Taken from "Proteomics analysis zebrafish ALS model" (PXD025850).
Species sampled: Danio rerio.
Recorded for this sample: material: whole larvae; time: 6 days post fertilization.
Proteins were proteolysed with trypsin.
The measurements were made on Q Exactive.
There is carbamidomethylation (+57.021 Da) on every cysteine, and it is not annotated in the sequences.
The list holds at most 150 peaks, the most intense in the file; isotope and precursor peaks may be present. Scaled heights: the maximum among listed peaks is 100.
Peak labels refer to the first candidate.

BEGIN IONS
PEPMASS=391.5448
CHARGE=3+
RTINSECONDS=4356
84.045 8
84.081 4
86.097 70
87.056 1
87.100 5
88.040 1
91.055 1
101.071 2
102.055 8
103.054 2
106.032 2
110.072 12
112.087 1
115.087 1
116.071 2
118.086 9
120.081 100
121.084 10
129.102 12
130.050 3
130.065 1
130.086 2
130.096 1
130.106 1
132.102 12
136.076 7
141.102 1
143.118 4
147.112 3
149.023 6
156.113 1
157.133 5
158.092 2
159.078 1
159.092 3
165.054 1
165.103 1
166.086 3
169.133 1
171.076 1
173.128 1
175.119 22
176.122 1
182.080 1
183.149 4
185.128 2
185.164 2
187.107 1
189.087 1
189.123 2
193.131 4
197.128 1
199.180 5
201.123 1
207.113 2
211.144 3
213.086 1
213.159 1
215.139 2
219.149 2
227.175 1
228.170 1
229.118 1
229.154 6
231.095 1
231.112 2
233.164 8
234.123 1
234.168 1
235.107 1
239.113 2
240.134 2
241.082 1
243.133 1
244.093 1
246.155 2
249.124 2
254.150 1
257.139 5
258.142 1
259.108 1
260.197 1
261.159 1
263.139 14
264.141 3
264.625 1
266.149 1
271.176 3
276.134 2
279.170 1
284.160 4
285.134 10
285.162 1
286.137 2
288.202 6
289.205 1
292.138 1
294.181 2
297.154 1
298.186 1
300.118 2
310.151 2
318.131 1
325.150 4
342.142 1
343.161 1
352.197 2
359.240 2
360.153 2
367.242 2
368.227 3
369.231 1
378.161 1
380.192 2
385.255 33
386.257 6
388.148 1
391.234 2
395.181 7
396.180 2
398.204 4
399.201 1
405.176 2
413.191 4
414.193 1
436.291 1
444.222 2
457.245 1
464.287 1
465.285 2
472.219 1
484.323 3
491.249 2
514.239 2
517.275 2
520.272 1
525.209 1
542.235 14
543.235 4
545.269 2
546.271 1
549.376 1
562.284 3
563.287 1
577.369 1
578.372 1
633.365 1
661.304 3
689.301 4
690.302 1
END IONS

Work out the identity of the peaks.
84.045 -> imm(E-H2O) | 86.097 -> imm(L/I) | 87.100 -> imm(L/I) 13C | 101.071 -> imm(Q) | 102.055 -> imm(E) | 110.072 -> imm(H) | 112.087 -> imm(R-NH3) | 120.081 -> imm(F) | 121.084 -> imm(F) 13C | 158.092 -> y1-NH3 | 169.133 -> internal-VP-CO | 175.119 -> y1 | 176.122 -> y1 13C | 183.149 -> internal-PL-CO | 193.131 -> y3++ | 197.128 -> internal-VP | 211.144 -> internal-PL | 254.150 -> y6+++ | 257.139 -> a2 | 258.142 -> a2 13C | 271.176 -> y2-NH3 | 276.134 -> internal-FQ | 285.134 -> b2 | 286.137 -> b2 13C | 288.202 -> y2 | 289.205 -> y2 13C | 367.242 -> y3-H2O | 368.227 -> y3-NH3 | 369.231 -> y3-NH3 13C | 385.255 -> y3 | 386.257 -> y3 13C | 395.181 -> b3-H2O | 405.176 -> internal-FQE | 413.191 -> b3 | 414.193 -> b3 13C | 484.323 -> y4 | 491.249 -> b8-NH3++ | 514.239 -> a4 | 525.209 -> b4-NH3 | 542.235 -> b4 | 543.235 -> b4 13C | 661.304 -> a5 | 689.301 -> b5 | 690.302 -> b5 13C

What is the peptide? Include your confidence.
1. HFQEFVPLR (confidence 0.99)